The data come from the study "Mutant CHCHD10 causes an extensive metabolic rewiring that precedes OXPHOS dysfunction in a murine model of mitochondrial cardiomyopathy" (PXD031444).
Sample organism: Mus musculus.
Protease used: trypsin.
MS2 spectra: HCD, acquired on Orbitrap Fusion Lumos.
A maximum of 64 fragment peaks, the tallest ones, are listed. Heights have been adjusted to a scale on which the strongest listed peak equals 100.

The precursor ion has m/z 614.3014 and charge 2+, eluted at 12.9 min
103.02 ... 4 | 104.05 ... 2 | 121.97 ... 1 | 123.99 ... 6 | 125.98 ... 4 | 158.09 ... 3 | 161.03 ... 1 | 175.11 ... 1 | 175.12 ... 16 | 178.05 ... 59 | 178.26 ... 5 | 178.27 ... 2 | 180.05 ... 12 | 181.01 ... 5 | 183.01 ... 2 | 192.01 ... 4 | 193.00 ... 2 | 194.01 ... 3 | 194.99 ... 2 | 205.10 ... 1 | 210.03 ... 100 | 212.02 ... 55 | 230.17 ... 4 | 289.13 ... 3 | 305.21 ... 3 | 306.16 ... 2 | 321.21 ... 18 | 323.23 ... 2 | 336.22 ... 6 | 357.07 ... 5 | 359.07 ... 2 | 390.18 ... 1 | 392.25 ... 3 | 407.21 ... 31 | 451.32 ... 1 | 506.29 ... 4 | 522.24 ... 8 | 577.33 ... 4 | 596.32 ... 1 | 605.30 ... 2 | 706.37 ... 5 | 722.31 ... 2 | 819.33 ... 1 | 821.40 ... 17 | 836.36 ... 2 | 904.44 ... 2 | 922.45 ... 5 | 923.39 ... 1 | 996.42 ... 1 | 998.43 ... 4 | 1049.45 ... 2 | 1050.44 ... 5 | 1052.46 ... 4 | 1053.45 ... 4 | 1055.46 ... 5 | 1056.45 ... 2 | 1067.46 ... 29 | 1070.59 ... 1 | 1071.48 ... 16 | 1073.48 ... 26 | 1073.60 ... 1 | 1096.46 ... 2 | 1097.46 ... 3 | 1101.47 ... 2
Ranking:
- [+304.2071]-SNAEDTMR (confidence 99%)
Mods: a TMTpro tag on the N-terminus
Chemical formula: C42[13C]7H83N13[15N]2O19S
Calculated mass: 1226.5886 Da
Mass error: -0.3 ppm
Protein match: Plectin (Plec, Q9QXS1)
Residues: 2098-2105
Neutral mass: 1226.588 Da
Order not fixed by the main ion series: none
Peak assignments: {"imm. M": 104.05, "y1-17": 158.09, "y1": 175.12, "y2-17": 289.13, "tag ion": 305.21, "y2": 306.16, "y3-17": 390.18, "b1": 392.25, "y3": 407.21, "b2": 506.29, "y4": 522.24, "b3": 577.33, "prec-18^2": 605.30, "b4": 706.37, "y6": 722.31, "y7-17": 819.33, "b5": 821.40, "y7": 836.36, "b6-18": 904.44, "b6": 922.45}